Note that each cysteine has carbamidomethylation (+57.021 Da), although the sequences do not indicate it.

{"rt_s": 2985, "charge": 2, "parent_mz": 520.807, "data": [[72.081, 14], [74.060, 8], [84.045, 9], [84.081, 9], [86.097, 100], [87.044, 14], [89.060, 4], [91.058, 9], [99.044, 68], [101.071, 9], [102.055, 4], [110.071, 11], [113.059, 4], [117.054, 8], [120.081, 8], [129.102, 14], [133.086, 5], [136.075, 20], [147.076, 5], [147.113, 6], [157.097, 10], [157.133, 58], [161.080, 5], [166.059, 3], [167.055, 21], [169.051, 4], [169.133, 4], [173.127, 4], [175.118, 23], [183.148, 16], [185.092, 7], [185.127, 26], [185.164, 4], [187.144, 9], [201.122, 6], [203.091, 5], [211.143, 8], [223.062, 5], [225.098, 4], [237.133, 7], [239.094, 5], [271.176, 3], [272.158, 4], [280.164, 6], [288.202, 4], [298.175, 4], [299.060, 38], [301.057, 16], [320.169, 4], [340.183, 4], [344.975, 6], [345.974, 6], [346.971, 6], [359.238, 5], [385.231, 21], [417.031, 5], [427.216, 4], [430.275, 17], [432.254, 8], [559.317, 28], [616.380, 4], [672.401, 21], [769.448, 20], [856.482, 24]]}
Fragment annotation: 175.118 y1 +R, 288.202 y2 +I, 359.238 y3 +A, 430.275 y4 +A, 559.317 y5 +E, 280.164 y5++, 672.401 y6 +L, 769.448 y7 +P, 385.231 y7++, 856.482 y8 +S, 185.127 b2 +AI, 272.158 b3 +S, 271.176 y2-NH3, 157.133 a2, 157.097 int SP-CO, 173.127 int IS-CO, 183.148 int PL-CO, 185.092 int SP, 201.122 int IS, 211.143 int PL, 298.175 int ISP, 340.183 int PLE, 427.216 int SPLE, 84.045 E-H2O immonium, 86.097 L/I immonium, 102.055 E immonium
Ranking:
#1 AISPLEAAIR	confident
PTMs: none
Share of listed intensity explained: 53%
Protein: RNA polymerase sigma factor SigA (rpoD, A0A0K2G9K6)
Residues: 519-528
Residues the ladder does not order: A1-I2

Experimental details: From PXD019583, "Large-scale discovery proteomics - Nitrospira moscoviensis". Sampled organism(s): Nitrospira moscoviensis. Experimental condition: run type: fraction series; strain: M-1; genome: NZ_CP011801.1; material: cells; medium: NOB mineral salts medium with nitrite; setting: membrane bioreactor, steady state; extract: soluble protein fraction, high pH reversed-phase fractionated; fraction: high pH fraction 5. The proteins had been digested by trypsin. Instrument | Q Exactive.